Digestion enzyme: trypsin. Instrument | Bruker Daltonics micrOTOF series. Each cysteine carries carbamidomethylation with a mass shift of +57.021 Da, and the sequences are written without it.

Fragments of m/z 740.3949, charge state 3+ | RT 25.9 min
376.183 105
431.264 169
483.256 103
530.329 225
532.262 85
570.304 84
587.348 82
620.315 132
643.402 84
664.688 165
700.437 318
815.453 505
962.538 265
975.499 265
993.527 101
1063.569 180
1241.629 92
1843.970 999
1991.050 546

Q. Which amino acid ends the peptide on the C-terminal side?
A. Residue: lysine (K).

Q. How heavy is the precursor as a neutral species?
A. In daltons, 2218.163, from (m/z − 1.00728) × 3.

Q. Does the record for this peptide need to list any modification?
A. The answer is no.

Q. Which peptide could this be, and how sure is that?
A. EVFPQAHALYTFDGLVAAAAK (firm)

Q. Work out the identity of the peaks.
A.
431.26,y5
530.33,y6
643.40,y7
700.44,y8
815.45,y9
962.54,y10
1063.57,y11
1843.97,y18
1991.05,y19
376.18,b3
993.53,b9
975.50,b9-H2O
620.32,b11-H2O^2

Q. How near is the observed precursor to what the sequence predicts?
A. Calculated m/z: 740.3880; error: +9.3 ppm.

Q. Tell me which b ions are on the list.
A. b3 and b9.